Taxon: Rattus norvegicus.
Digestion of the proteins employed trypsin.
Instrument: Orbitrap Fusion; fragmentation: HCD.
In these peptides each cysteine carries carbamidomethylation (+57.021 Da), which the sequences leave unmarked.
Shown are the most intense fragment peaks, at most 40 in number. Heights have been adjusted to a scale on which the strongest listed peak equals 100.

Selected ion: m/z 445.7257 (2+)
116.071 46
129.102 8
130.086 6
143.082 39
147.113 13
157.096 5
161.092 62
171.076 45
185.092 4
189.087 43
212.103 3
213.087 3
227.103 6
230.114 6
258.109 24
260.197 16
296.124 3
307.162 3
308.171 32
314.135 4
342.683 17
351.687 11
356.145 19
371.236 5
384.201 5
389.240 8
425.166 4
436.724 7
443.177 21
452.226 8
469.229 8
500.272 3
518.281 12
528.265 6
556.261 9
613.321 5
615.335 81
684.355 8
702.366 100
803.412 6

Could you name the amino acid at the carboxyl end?
Lysine, i.e. K.

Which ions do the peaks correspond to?
147.113: y1 | 260.197: y2 | 389.240: y3 | 518.281: y4 | 615.335: y5 | 308.171: y5(2+) | 702.366: y6 | 351.687: y6(2+) | 803.412: y7 | 189.087: b2 | 129.102: y1-H2O | 130.086: y1-NH3 | 500.272: y4-H2O | 684.355: y6-H2O | 342.683: y6-H2O(2+) | 171.076: b2-H2O | 258.109: b3-H2O | 161.092: a2 | 436.724: precursor-H2O(2+) | 157.096: internal-SP-CO | 185.092: internal-SP | 227.103: internal-PE | 296.124: internal-SPE-H2O | 314.135: internal-SPE | 356.145: internal-PEE | 443.177: internal-SPEE | 469.229: internal-PEEI

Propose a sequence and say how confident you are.
STSPEEIK - 99%